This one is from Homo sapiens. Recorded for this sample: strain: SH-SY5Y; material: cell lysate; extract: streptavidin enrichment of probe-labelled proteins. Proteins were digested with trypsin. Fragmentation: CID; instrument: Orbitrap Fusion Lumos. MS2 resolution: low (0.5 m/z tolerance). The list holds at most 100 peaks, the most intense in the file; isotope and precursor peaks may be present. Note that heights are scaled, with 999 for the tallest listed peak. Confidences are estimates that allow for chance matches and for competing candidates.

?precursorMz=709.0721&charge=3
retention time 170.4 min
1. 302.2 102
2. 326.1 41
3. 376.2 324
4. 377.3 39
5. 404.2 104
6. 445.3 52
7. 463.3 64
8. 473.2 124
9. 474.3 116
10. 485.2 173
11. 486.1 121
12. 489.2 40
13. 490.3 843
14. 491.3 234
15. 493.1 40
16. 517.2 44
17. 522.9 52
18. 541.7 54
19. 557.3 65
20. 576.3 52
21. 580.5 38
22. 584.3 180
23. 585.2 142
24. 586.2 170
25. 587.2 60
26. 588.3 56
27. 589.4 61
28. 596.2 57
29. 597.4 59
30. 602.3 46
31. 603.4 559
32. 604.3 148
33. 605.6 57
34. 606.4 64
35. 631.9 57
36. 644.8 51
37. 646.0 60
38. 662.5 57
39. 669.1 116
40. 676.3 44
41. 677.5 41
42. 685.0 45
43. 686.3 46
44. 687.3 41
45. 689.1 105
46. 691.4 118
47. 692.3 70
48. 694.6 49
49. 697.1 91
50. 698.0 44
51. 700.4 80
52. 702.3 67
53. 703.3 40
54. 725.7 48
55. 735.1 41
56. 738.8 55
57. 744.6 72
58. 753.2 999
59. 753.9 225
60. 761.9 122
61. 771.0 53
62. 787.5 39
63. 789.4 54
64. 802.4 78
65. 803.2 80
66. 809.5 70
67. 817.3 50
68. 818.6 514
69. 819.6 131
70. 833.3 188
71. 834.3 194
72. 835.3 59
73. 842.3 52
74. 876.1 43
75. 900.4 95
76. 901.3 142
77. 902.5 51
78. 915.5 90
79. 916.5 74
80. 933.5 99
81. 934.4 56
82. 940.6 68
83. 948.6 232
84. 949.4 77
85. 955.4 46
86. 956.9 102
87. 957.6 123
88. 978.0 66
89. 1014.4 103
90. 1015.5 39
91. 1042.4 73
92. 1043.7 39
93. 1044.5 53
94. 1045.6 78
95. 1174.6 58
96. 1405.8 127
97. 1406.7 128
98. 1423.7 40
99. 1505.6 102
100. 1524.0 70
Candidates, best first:
* IVLFDTLLEEYSVLNK(+229.16) (confidence 99%)
Modifications: a TMT 6/10/11-plex tag on K16
Calculated mass: 2124.1921 Da
Explained intensity: 46%
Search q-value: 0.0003
Protein: CAAX prenyl protease 1 homolog (ZMPSTE24, O75844)
Position in protein: 277-292
Observed mass: 2124.194 Da
Peak labels:
302.2: y3 2+
326.1: b3
376.2: y1
377.3: y1 M+1
473.2: b4
490.3: y2
491.3: y2 M+1
522.9: b9 2+
586.2: y3-NH3
603.4: y3
604.3: y3 M+1
662.5: y9 2+
669.1: b11 2+
689.1: b6
753.2: b13-H2O 2+
761.9: b13 2+
789.4: y5
802.4: b7
818.6: b14 2+
900.4: y13 2+
915.5: b8
956.9: y14 2+
1044.5: b9
1423.7: b12